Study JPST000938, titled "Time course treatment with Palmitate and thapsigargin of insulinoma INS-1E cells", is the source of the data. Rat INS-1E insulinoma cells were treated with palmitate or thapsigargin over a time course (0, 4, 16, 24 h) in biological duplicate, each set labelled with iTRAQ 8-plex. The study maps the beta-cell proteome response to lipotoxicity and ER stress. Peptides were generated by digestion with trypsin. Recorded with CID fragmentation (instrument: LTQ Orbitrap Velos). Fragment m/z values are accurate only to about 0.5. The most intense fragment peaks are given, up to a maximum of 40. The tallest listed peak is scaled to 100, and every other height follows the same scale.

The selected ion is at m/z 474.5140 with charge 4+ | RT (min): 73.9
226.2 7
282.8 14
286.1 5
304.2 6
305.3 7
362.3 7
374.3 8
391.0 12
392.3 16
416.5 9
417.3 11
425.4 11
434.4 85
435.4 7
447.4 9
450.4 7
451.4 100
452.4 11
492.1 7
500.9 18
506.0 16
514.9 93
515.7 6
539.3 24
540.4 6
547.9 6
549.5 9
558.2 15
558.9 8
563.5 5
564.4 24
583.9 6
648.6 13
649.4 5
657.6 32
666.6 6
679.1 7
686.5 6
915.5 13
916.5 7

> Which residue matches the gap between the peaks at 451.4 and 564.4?
Observed 113.0, residue mass 113.1, matched to leucine or isoleucine (L/I).

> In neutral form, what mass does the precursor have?
Take the m/z, subtract 1.00728, multiply what remains by 4, and you get 1894.027 Da.

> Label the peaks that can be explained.
451.4 → y1
514.9 → b6(2+)
434.4 → y5(2+)
657.6 → b9-18(2+)
539.3 → b2
564.4 → y2
506.0 → b6-18(2+)
392.3 → b1
558.2 → b7(2+)
282.8 → y2(2+)
915.5 → b5
391.0 → y4(2+)
452.4 → y1 isotope
425.4 → y5-18(2+)
549.5 → b7-18(2+)
916.5 → b5 isotope
226.2 → y1(2+)
679.1 → y9(2+)
540.4 → b2 isotope
666.6 → b9(2+)
547.9 → y7(2+)
686.5 → b3

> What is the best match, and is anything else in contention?
[iTRAQ8plex]-SFFDNISSELK[iTRAQ8plex]
Chance of being right: 0.99

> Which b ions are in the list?
b1, b2, b3, b5, b6, b7 and b9.

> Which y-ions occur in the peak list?
y1, y2, y4, y5, y7 and y9.

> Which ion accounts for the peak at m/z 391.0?
The peak at m/z 391.0 is assigned to y4(2+), which represents the last 4 residues (SELK), charge 2+.

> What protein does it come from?
LSM family member 14B (Lsm14b, A0A0G2JZY0, Rattus norvegicus), residues 449 to 459.